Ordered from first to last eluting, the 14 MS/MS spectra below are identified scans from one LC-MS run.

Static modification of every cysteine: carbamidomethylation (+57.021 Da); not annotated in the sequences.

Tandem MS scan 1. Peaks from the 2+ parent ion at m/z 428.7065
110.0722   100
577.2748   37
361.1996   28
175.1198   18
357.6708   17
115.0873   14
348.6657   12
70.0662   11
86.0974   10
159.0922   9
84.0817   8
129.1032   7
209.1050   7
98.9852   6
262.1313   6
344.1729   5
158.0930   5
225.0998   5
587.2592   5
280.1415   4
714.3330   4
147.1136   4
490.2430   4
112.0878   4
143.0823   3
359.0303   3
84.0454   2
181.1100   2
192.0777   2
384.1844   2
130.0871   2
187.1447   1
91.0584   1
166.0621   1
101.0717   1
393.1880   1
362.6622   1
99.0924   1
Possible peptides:
1) AAHSEWR (confidence 0.99)
Share of listed intensity explained: 82%
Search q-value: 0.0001
What each peak is: 110.0722 -> imm H, 577.2748 -> y4, 361.1996 -> y2, 175.1198 -> y1, 357.6708 -> y5^2+, 115.0873 -> a2, 348.6657 -> y5-18^2+, 159.0922 -> imm W, 209.1050 -> internal AH, 262.1313 -> b3-18, 344.1729 -> y2-17, 158.0930 -> y1-17, 225.0998 -> internal HS, 280.1415 -> b3, 714.3330 -> y5, 490.2430 -> y3, 112.0878 -> imm R-17, 143.0823 -> b2, 84.0454 -> imm E-18, 181.1100 -> internal AH-28, 384.1844 -> y6-18^2+, 393.1880 -> y6^2+

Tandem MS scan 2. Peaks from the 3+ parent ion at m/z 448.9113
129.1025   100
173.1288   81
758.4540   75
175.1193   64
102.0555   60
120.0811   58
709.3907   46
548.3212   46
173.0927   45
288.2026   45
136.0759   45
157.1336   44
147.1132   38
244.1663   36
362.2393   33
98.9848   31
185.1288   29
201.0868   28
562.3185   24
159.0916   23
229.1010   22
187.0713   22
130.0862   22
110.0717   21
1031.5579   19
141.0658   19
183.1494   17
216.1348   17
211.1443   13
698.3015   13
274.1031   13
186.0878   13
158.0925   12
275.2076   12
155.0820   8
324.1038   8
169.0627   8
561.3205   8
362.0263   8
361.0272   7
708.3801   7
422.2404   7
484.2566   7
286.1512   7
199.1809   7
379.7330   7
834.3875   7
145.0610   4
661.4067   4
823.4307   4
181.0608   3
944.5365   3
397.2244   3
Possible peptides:
1) IAESGEPLWSKK (confidence 0.99)
Share of listed intensity explained: 41%
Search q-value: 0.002
What each peak is: 129.1025 -> y1-18, 758.4540 -> y6, 102.0555 -> imm E, 548.3212 -> y4, 157.1336 -> a2, 147.1132 -> y1, 362.2393 -> y3, 185.1288 -> b2, 159.0916 -> imm W, 130.0862 -> y1-17, 1031.5579 -> y9, 274.1031 -> internal ESG, 275.2076 -> y2, 484.2566 -> internal PLWS, 379.7330 -> y6^2+, 661.4067 -> y5, 944.5365 -> y8, 397.2244 -> internal PLW

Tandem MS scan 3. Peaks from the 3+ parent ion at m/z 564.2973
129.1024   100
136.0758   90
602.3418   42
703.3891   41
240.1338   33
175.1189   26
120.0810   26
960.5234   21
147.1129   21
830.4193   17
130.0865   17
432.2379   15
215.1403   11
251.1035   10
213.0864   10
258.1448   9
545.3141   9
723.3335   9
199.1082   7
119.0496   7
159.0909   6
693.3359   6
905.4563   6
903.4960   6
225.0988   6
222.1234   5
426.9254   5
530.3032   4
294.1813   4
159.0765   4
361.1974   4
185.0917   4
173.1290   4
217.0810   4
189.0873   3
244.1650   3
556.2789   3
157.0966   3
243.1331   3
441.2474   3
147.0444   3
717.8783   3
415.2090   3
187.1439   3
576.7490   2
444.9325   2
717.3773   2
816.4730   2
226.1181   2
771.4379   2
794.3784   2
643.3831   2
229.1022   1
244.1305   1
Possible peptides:
1) EKSEEKGSLTGLAWR (confidence 0.99)
Share of listed intensity explained: 35%
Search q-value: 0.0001
What each peak is: 602.3418 -> y5, 703.3891 -> y6, 240.1338 -> b2-18, 175.1189 -> y1, 960.5234 -> y9, 432.2379 -> y3, 258.1448 -> b2, 545.3141 -> y4, 159.0909 -> imm W, 903.4960 -> y8, 361.1974 -> y2, 415.2090 -> y3-17, 717.3773 -> y13^2+, 816.4730 -> y7, 229.1022 -> b4-17^2+

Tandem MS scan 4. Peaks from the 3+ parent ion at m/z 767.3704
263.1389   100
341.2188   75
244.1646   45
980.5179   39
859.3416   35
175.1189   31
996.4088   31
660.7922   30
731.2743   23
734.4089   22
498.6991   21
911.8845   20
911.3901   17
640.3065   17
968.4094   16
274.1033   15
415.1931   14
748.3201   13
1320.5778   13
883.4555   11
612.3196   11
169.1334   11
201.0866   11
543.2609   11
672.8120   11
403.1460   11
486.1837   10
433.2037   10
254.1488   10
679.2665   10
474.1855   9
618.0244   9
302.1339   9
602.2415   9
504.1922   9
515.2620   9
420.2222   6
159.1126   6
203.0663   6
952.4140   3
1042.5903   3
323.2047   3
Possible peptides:
1) (ac)-MYHQEQHPVGAPPPQGYPPK (confidence 0.90)
Share of listed intensity explained: 51%
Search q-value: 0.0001
What each peak is: 341.2188 -> y3, 244.1646 -> y2, 980.5179 -> y9, 859.3416 -> b6, 996.4088 -> b7, 660.7922 -> b11^2+, 731.2743 -> b5, 498.6991 -> b7^2+, 640.3065 -> internal PPPQGY, 968.4094 -> a7, 1320.5778 -> b11, 883.4555 -> y8, 254.1488 -> internal PVG, 474.1855 -> b3, 602.2415 -> b4, 420.2222 -> internal PPPQ, 323.2047 -> y3-18

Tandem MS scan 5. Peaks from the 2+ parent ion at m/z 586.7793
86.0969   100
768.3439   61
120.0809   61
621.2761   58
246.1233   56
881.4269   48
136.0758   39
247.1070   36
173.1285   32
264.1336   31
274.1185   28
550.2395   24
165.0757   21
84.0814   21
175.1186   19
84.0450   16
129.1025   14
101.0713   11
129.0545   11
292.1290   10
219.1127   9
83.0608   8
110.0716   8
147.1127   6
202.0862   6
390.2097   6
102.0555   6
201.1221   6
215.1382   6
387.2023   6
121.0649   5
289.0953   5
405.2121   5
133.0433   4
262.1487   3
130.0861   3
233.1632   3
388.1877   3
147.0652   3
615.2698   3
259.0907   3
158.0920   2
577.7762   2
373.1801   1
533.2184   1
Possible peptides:
1) QYLFACQSR (confidence 0.99)
Share of listed intensity explained: 68%
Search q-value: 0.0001
What each peak is: 86.0969 -> imm L/I, 768.3439 -> y6, 120.0809 -> imm F, 621.2761 -> y5, 881.4269 -> y7, 136.0758 -> imm Y, 264.1336 -> a2, 274.1185 -> b2-18, 550.2395 -> y4, 175.1186 -> y1, 84.0450 -> imm Q-17, 101.0713 -> a1, 292.1290 -> b2, 219.1127 -> internal FA, 390.2097 -> y3, 387.2023 -> b3-18, 289.0953 -> internal CQ, 405.2121 -> b3, 133.0433 -> imm C(cam), 262.1487 -> y2, 388.1877 -> b3-17, 158.0920 -> y1-17, 577.7762 -> prec-18^2+, 373.1801 -> y3-17

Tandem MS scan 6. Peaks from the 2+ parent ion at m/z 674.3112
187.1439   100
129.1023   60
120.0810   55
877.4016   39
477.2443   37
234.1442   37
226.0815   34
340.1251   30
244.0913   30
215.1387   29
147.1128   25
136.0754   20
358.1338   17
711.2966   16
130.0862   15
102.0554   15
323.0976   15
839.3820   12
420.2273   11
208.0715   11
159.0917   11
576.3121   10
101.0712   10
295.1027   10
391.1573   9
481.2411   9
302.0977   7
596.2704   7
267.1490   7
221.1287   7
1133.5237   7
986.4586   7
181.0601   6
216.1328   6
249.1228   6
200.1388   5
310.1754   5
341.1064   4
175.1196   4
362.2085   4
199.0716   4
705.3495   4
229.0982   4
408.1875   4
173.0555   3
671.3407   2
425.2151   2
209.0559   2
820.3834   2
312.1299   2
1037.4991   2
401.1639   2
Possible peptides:
1) ENNIGDEVGWSK (confidence 0.99)
Share of listed intensity explained: 51%
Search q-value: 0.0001
What each peak is: 129.1023 -> y1-18, 877.4016 -> y8, 477.2443 -> y4, 234.1442 -> y2, 226.0815 -> b2-18, 340.1251 -> b3-18, 244.0913 -> b2, 147.1128 -> y1, 358.1338 -> b3, 130.0862 -> y1-17, 102.0554 -> a1, 420.2273 -> y3, 159.0917 -> imm W, 576.3121 -> y5, 302.0977 -> internal GDE, 216.1328 -> y2-18, 341.1064 -> b3-17, 705.3495 -> y6, 173.0555 -> internal GD, 820.3834 -> y7, 401.1639 -> internal GDEV
Apparently also in the isolation window: TIFFKDDGNYK [z=2] - 215.1387 -> b2, 310.1754 -> y2, 362.2085 -> b3, 481.2411 -> y4, 711.2966 -> y6, 839.3820 -> y7, 986.4586 -> y8, 1133.5237 -> y9

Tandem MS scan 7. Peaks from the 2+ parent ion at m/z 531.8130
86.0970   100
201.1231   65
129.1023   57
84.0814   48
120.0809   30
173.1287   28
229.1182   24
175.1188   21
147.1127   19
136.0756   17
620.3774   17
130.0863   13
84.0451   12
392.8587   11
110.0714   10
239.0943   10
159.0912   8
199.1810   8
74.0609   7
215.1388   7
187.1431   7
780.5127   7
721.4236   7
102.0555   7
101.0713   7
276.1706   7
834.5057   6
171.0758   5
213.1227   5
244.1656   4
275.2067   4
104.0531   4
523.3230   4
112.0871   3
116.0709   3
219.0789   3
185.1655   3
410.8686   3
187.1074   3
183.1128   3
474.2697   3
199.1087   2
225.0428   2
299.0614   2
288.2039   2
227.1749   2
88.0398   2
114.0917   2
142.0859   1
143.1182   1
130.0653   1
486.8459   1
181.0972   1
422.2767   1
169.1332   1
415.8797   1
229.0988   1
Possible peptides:
1) DLLTPTFKK (confidence 0.99)
Share of listed intensity explained: 69%
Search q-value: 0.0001
What each peak is: 86.0970 -> imm L/I, 201.1231 -> a2, 129.1023 -> y1-18, 84.0814 -> imm K-17, 120.0809 -> imm F, 229.1182 -> b2, 147.1127 -> y1, 620.3774 -> y5, 130.0863 -> y1-17, 199.1810 -> internal LL-28, 74.0609 -> imm T, 215.1388 -> internal LT, 187.1431 -> internal LT-28, 721.4236 -> y6, 276.1706 -> internal FK, 834.5057 -> y7, 275.2067 -> y2, 523.3230 -> y4, 474.2697 -> internal PTFK, 199.1087 -> internal TP, 227.1749 -> internal LL, 88.0398 -> a1, 181.0972 -> internal TP-18, 422.2767 -> y3

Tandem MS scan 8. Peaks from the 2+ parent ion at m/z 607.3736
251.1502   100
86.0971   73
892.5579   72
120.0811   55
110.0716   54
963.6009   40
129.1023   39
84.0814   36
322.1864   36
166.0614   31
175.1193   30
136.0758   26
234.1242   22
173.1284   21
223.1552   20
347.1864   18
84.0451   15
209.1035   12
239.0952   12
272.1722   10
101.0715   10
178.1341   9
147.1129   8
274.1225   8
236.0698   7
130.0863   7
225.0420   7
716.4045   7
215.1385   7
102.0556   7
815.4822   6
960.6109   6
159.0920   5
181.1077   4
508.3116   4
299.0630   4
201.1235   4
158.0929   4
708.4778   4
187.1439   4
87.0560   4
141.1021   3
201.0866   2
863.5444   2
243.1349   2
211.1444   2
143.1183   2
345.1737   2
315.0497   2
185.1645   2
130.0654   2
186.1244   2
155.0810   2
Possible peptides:
1) LHAPSPILIPR (confidence 0.99)
Share of listed intensity explained: 54%
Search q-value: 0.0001
What each peak is: 251.1502 -> b2, 86.0971 -> imm L/I, 892.5579 -> y8, 110.0716 -> imm H, 963.6009 -> y9, 322.1864 -> b3, 175.1193 -> y1, 223.1552 -> a2, 209.1035 -> internal HA, 272.1722 -> y2, 716.4045 -> b7, 181.1077 -> internal HA-28, 508.3116 -> internal PSPIL, 158.0929 -> y1-17, 708.4778 -> y6, 211.1444 -> internal PI

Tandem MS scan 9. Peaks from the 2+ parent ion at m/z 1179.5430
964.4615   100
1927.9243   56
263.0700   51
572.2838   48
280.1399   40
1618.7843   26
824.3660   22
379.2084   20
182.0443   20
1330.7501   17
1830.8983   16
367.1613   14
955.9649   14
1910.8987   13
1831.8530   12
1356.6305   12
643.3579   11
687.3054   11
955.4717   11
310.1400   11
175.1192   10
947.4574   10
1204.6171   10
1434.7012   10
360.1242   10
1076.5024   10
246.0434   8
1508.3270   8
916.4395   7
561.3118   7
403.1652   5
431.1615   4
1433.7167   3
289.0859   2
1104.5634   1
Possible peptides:
1) DM(ox)PAPPDGQTQKEFIDSYFR (confidence 0.99)
Share of listed intensity explained: 69%
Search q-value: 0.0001
What each peak is: 964.4615 -> y16^2+, 1927.9243 -> y16, 263.0700 -> b2, 572.2838 -> y4, 1618.7843 -> y13, 1830.8983 -> y15, 367.1613 -> b4-64, 955.9649 -> y16-17^2+, 1910.8987 -> y16-17, 687.3054 -> y5, 955.4717 -> y16-18^2+, 310.1400 -> internal PPD, 175.1192 -> y1, 947.4574 -> y7, 1204.6171 -> y9, 360.1242 -> b3, 1076.5024 -> y8, 403.1652 -> a4, 431.1615 -> b4, 1433.7167 -> y11

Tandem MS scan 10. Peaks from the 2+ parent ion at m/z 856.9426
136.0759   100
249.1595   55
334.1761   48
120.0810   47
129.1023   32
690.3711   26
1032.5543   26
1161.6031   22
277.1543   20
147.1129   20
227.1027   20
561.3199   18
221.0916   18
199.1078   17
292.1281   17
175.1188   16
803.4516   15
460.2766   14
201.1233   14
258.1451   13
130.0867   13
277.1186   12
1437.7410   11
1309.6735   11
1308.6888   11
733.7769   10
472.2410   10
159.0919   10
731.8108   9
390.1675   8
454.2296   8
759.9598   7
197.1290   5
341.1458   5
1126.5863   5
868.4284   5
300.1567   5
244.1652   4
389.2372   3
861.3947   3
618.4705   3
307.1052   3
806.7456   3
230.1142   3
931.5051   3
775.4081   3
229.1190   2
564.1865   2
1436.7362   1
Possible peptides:
1) LYGAFETQIETALEK (confidence 0.99)
Share of listed intensity explained: 76%
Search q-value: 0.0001
What each peak is: 136.0759 -> imm Y, 249.1595 -> a2, 334.1761 -> b3, 120.0810 -> imm F, 129.1023 -> y1-18, 690.3711 -> y6, 1032.5543 -> y9, 1161.6031 -> y10, 277.1543 -> b2, 147.1129 -> y1, 561.3199 -> y5, 221.0916 -> internal YG, 292.1281 -> internal YGA, 803.4516 -> y7, 460.2766 -> y4, 258.1451 -> y2-18, 130.0867 -> y1-17, 277.1186 -> internal FE, 1437.7410 -> b13, 1308.6888 -> y11, 472.2410 -> internal ETQI, 389.2372 -> y3, 230.1142 -> internal TQ, 931.5051 -> y8, 1436.7362 -> y13

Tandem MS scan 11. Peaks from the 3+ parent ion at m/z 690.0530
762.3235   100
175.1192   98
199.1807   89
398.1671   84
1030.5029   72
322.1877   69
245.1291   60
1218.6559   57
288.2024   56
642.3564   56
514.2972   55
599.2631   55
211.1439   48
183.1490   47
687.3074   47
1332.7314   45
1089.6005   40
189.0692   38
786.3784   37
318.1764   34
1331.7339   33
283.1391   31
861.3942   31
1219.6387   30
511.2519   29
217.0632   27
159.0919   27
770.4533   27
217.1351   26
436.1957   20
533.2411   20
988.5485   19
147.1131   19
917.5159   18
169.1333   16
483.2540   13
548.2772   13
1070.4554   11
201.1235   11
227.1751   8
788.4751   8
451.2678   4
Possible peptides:
1) IIPGQDIIETAFKQPEIR (confidence 0.99)
Share of listed intensity explained: 47%
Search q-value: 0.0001
What each peak is: 175.1192 -> y1, 199.1807 -> a2, 398.1671 -> internal PGQD, 1218.6559 -> y10, 288.2024 -> y2, 642.3564 -> y5, 514.2972 -> y4, 1332.7314 -> y11 isotope, 1089.6005 -> y9, 1331.7339 -> y11, 283.1391 -> internal PGQ, 511.2519 -> internal PGQDI, 770.4533 -> y6, 988.5485 -> y8, 917.5159 -> y7, 483.2540 -> internal KQPE, 227.1751 -> b2

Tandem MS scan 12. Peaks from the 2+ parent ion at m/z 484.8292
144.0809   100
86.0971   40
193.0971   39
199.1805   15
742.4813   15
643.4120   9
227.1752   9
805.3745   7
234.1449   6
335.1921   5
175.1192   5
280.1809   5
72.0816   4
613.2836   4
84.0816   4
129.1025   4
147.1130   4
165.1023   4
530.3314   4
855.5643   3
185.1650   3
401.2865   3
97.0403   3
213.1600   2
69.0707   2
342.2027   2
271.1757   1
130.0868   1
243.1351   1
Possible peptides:
1) ILVLEILR (confidence 0.99)
Share of listed intensity explained: 37%
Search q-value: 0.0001
What each peak is: 86.0971 -> imm L/I, 199.1805 -> a2, 742.4813 -> y6, 643.4120 -> y5, 227.1752 -> b2, 175.1192 -> y1, 72.0816 -> imm V, 530.3314 -> y4, 855.5643 -> y7, 401.2865 -> y3, 342.2027 -> internal VLE, 271.1757 -> y2-17

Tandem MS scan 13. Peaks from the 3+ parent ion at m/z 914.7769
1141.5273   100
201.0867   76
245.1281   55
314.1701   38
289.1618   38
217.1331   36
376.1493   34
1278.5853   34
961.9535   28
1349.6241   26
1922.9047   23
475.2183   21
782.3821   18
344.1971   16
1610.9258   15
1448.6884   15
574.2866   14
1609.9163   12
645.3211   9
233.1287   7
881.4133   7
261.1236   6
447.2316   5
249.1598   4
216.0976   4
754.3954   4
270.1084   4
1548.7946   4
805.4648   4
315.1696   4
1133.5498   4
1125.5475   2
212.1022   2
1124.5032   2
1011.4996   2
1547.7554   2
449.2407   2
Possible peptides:
1) AELYPFVPYDVVAHPYASGVYDNR (confidence 0.99)
Share of listed intensity explained: 88%
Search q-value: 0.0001
What each peak is: 1141.5273 -> y10, 201.0867 -> b2, 245.1281 -> internal PF, 314.1701 -> b3, 289.1618 -> y2, 217.1331 -> internal PF-28, 376.1493 -> internal PYD, 1278.5853 -> y11, 961.9535 -> y17^2+, 1349.6241 -> y12, 1922.9047 -> y17, 475.2183 -> internal VPYD, 344.1971 -> internal PFV, 1448.6884 -> y13, 574.2866 -> b5, 645.3211 -> internal PYDVVA, 233.1287 -> internal YP-28, 881.4133 -> y8, 261.1236 -> internal YP, 216.0976 -> internal ASG, 1133.5498 -> y20^2+, 1124.5032 -> y10-17, 1547.7554 -> y14

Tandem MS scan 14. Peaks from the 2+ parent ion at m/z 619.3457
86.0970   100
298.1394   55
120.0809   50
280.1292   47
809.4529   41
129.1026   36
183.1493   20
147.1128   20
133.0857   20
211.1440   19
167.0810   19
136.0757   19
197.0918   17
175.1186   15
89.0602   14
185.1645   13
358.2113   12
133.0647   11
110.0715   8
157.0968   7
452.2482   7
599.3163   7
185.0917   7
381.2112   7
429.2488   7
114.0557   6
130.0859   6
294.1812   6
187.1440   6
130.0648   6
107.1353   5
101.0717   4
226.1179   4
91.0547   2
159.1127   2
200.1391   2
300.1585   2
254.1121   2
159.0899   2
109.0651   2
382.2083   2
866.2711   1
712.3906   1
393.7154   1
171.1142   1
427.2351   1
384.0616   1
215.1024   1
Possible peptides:
1) (ac)-ATTIPLFASFK (confidence 0.99)
Share of listed intensity explained: 65%
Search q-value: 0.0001
What each peak is: 86.0970 -> imm L/I, 298.1394 -> b3-18, 120.0809 -> imm F, 809.4529 -> y7, 129.1026 -> y1-18, 183.1493 -> internal IP-28, 147.1128 -> y1, 211.1440 -> internal IP, 197.0918 -> b2-18, 358.2113 -> internal PLF, 452.2482 -> y4, 599.3163 -> y5, 381.2112 -> y3, 429.2488 -> internal PLFA, 114.0557 -> b1, 130.0859 -> y1-17, 294.1812 -> y2, 300.1585 -> y5^2+, 712.3906 -> y6, 215.1024 -> b2

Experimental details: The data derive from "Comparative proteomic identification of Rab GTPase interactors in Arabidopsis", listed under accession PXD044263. The sample was taken from Arabidopsis thaliana. The sample: strain: Col-0; material: roots; treatment: naphthyl acetic acid; dose: 5 µM; time: 3 days after treatment (17 days growth); medium: 0.3x Murashige and Skoog, 1% sucrose, liquid; extract: anti-GFP co-immunoprecipitation of crosslinked microsomes. The protease here was trypsin. Note that the instrument was Q Exactive.